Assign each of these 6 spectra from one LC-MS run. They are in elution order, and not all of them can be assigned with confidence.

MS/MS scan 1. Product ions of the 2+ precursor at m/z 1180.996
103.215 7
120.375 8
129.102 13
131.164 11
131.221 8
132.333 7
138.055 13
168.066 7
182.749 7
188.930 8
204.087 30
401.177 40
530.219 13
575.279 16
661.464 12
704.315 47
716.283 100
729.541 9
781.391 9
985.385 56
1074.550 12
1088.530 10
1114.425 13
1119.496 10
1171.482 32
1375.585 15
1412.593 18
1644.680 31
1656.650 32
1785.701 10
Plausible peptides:
1) REDEGEPGDEGQLEDEGNQEK selected as M+1 | 0.90
Elemental formula: C92H142N28O45
Peaks accounted for:
716.283 → b6
985.385 → b9
704.315 → y6
401.177 → b3
1656.650 → b15
1171.482 → p-H2O++
1644.680 → y15
1412.593 → b13
575.279 → y5
1375.585 → y12
1114.425 → b10
129.102 → y1-H2O
530.219 → b4
1785.701 → b16

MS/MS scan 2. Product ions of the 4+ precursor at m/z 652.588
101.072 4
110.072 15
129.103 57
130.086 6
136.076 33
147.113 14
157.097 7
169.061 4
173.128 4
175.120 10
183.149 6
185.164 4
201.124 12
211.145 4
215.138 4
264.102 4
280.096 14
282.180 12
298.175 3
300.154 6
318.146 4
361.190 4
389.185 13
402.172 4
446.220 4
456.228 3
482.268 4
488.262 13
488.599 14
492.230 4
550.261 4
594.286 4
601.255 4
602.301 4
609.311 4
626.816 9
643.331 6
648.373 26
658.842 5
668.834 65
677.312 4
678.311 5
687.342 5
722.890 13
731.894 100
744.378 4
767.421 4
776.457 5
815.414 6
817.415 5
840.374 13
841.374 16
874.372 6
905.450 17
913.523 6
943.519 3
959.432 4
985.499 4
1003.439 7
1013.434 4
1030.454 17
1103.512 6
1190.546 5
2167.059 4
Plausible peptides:
1) GVLC[Carbamidomethyl]DKDGNAIPLSHDHKPYQLK selected as M+2 | 0.90
Elemental formula: C114H181N33O35S
Peaks accounted for:
731.894 → y12++
668.834 → b13-NH3++
129.103 → a2
136.076 → imm Y
648.373 → y5
1030.454 → b10
110.072 → imm H
147.113 → y1
488.599 → y12+++ M+1
722.890 → y12-H2O++
488.262 → y12+++
201.124 → internal LS
282.180 → internal AIP
626.816 → y10++
157.097 → b2
130.086 → y1-NH3
183.149 → internal IP-CO
913.523 → y7
776.457 → y6
959.432 → b9
550.261 → internal PLSHD
1013.434 → b10-NH3
211.145 → internal IP
173.128 → internal LS-CO
101.072 → imm Q
298.175 → internal PLS

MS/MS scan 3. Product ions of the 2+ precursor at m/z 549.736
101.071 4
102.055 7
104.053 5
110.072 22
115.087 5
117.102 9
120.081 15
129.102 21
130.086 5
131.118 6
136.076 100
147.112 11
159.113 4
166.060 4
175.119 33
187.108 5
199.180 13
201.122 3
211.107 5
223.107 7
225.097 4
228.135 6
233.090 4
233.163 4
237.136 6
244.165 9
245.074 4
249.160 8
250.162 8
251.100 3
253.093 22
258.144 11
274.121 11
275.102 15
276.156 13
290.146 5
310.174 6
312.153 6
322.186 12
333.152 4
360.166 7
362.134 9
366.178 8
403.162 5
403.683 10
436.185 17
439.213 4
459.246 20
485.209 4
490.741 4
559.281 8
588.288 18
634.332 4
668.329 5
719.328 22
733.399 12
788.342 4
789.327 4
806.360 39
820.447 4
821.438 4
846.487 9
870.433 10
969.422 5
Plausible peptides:
1) [Acetyl]-SYSMEHFR | 0.90
Elemental formula: C48H67N13O15S
Peaks accounted for:
136.076 → imm Y
806.360 → y6
175.119 → y1
110.072 → imm H
719.328 → y5
459.246 → y3
588.288 → y4
275.102 → b2-H2O
120.081 → imm F
322.186 → y2
403.683 → y6++
362.134 → b3-H2O
102.055 → a1
360.166 → y5++
223.107 → internal YS-CO
104.053 → imm M
969.422 → y7
789.327 → y6-NH3
233.090 → internal YS-H2O
788.342 → y6-H2O
251.100 → internal YS

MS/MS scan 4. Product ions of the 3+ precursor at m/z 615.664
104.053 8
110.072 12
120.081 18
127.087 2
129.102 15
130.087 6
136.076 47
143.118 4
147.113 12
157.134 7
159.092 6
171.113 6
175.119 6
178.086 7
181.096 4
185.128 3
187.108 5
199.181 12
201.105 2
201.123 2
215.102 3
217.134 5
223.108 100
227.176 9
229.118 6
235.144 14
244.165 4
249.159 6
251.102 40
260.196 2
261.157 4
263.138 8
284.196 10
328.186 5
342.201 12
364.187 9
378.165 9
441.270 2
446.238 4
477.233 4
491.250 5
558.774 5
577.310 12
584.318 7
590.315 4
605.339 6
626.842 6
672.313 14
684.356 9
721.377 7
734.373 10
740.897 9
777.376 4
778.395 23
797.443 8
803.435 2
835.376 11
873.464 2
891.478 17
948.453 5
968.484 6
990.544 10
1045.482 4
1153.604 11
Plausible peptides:
1) SYLLDVYVIGHGGHSVK selected as M+1 | 0.99
Elemental formula: C85H130N22O24
Peaks accounted for:
223.108 → a2
136.076 → imm Y
251.102 → b2
778.395 → y8
891.478 → y9
129.102 → y1-H2O
235.144 → internal VY-CO
110.072 → imm H
147.113 → y1
199.181 → internal LL-CO
342.201 → internal LLD
577.310 → y11++
1153.604 → y11
990.544 → y10
378.165 → internal DVY
227.176 → internal LL
364.187 → b3
740.897 → y14++
684.356 → y13++
263.138 → internal VY
797.443 → y15++
584.318 → y6
721.377 → y7
130.087 → y1-NH3
171.113 → internal IG
229.118 → internal LD
626.842 → y12++
328.186 → internal LDV
491.250 → internal LDVY
187.108 → internal SV
446.238 → y9++
143.118 → internal IG-CO
477.233 → internal DVYV
215.102 → internal DV
441.270 → internal LLDV
201.123 → internal LD-CO
873.464 → y9-H2O

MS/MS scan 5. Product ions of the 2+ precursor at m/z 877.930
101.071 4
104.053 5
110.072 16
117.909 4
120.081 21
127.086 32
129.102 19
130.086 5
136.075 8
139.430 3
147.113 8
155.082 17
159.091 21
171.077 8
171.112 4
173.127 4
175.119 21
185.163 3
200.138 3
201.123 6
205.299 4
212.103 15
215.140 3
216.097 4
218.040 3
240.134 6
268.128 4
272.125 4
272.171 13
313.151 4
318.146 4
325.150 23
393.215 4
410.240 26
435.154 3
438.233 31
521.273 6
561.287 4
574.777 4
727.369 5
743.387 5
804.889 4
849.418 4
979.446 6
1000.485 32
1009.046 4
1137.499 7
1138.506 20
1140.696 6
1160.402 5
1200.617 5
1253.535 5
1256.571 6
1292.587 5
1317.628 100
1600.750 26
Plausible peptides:
1) GPP[Oxidation]GLP[Oxidation]GFP[Oxidation]GSP[Oxidation]GPMGIR | 0.30
Peaks accounted for:
1317.628 → y13
1000.485 → y10
127.086 → a2
438.233 → b5
410.240 → a5
325.150 → b4
120.081 → imm F
175.119 → y1
155.082 → b2
171.077 → internal P[Oxidation]G
240.134 → a3
743.387 → y7
104.053 → imm M
318.146 → internal P[Oxidation]GF
849.418 → y17++
268.128 → b3
171.112 → internal GL

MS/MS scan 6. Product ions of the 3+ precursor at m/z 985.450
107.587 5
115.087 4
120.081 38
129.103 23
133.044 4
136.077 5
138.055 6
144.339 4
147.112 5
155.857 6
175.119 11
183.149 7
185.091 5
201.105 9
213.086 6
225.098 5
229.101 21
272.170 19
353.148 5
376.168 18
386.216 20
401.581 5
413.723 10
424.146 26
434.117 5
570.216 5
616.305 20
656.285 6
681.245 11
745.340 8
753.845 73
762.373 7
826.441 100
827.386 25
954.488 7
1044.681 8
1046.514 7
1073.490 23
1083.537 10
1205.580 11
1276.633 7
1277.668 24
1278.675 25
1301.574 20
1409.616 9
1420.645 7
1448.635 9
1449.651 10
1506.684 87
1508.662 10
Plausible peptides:
1) AC[Carbamidomethyl]KPDLSAETPMFPGN[Ammonia-loss]GDEQPLTENPR | 0.35
Peaks accounted for:
826.441 → y7
1506.684 → y14
753.845 → y14++
120.081 → imm F
424.146 → internal PGN[Ammonia-loss]GD
827.386 → y15++
1073.490 → b10
229.101 → internal PM
386.216 → y3
616.305 → y5
1301.574 → b12
272.170 → y2
376.168 → internal PMF
175.119 → y1
1083.537 → y9
413.723 → y7++
1448.635 → b13
201.105 → internal PM-CO
1409.616 → y13
745.340 → y14-NH3++
954.488 → y8
213.086 → internal PD
185.091 → internal PD-CO
133.044 → imm C(cam)

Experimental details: The sample material stems from Homo sapiens. Recorded for this sample: material: tumor tissue; clinical group: adamantinomatous craniopharyngioma. Digested with trypsin. Acquired on Q Exactive Plus with HCD.